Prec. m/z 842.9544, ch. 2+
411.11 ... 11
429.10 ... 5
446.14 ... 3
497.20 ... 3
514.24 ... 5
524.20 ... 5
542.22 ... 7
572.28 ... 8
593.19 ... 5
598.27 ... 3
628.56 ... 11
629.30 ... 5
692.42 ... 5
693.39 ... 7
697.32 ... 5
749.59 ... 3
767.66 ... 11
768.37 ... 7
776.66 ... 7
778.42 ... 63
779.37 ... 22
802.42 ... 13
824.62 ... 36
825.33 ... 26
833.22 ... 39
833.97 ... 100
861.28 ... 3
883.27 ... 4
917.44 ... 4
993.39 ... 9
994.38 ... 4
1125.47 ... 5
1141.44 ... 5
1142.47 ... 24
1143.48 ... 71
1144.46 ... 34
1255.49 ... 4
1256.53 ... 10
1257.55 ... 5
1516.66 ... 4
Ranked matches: {"EGLELPEDEEEK(+4.03)K(+4.03)K(+4.03)": "99%"}
Modifications: a SILAC label on K12, a SILAC label on K13 and a SILAC label on K14 | Theoretical neutral mass: 1683.8956 Da | Mass error: -0.8 ppm | Cleavages seen: 7 of 13 | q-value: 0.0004 | Precursor neutral mass: 1683.894 Da
Fragment matches:
b4-H2O: 411.11
b4: 429.10
a5: 514.24
b5-H2O: 524.20
b5: 542.22
y9 2+: 572.28
y10 2+: 628.56
b13 2+: 767.66
b7: 768.37
y13 2+: 778.42
y6: 802.42
precursor-H2O 2+: 833.97
b8: 883.27
y7: 917.44
y9-H2O: 1125.47
b10: 1141.44
y9: 1143.48
y9 isotope: 1144.46
y10: 1256.53
y10 isotope: 1257.55
b13-H2O: 1516.66

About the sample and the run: In terms of species, the sample is from Homo sapiens. Experimental condition: strain: 293T; material: cell lysate; extract: streptavidin affinity purification. Digestion of the proteins employed trypsin. Acquisition instrument: LTQ Orbitrap Velos. Fragments were measured at unit resolution, so match them within 0.5 m/z.